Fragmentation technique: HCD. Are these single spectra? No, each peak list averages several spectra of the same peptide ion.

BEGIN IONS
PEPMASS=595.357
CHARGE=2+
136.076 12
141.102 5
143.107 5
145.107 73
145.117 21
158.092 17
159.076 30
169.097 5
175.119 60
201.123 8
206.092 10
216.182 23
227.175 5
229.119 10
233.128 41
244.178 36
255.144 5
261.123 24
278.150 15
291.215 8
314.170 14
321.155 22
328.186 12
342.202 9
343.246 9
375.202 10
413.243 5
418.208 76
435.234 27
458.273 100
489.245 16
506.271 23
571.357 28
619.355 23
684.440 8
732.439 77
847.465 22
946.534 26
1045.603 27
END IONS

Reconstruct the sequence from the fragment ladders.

For the precursor at m/z 595.357 in charge state 2+, the neutral mass is 1188.699 Da.

The y ions, taken from the C-terminus, build up from water plus a proton (19.018):
y1 175.119: +156.101 = R
y3 435.234: +260.115 = a mass that would fit L/I + M(+15.99), or P + Y
y4 506.271: +71.037 = A
y5 619.355: +113.084 = L/I
y6 732.439: +113.084 = L/I
y7 847.465: +115.026 = D
y8 946.534: +99.069 = V
Gap between the last y ion and the whole peptide (MH+): 243.17 = V with the terminal +144.10

Here is the b series, read from the N-terminus and starting from a proton (1.007):
b1 244.178: +243.171 = V with the terminal +144.10
b2 343.246: +99.068 = V
b3 458.273: +115.027 = D
b4 571.357: +113.084 = L/I
b5 684.440: +113.083 = L/I

These singly charged ions give only part of the sequence: (itraq4)-VVDLLA<gap 260.115>R. L is written for L/I.

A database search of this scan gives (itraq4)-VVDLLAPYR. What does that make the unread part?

PY weighs 260.116, for the gap of 260.115.
The whole peptide comes to 1188.699 Da, against 1188.699 measured.

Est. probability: 99%
Assignments: 458.273 = b3; 732.439 = y6; 418.208 = y3-NH3; 145.107 = whole tag; 175.119 = y1; 233.128 = int(PY-CO); 244.178 = b1; 571.357 = b4; 435.234 = y3; 946.534 = y8; 261.123 = int(PY); 216.182 = a1; 619.355 = y5; 506.271 = y4; 321.155 = y2-NH3; 847.465 = y7; 158.092 = y1-NH3; 489.245 = y4-NH3; 136.076 = Imm-Y; 328.186 = int(VDL); 229.119 = int(DL); 343.246 = b2; 342.202 = int(DLL); 684.440 = b5; 201.123 = int(DL-CO); 141.102 = int(AP-CO); 169.097 = int(AP); 227.175 = int(LL); 413.243 = int(DLLA)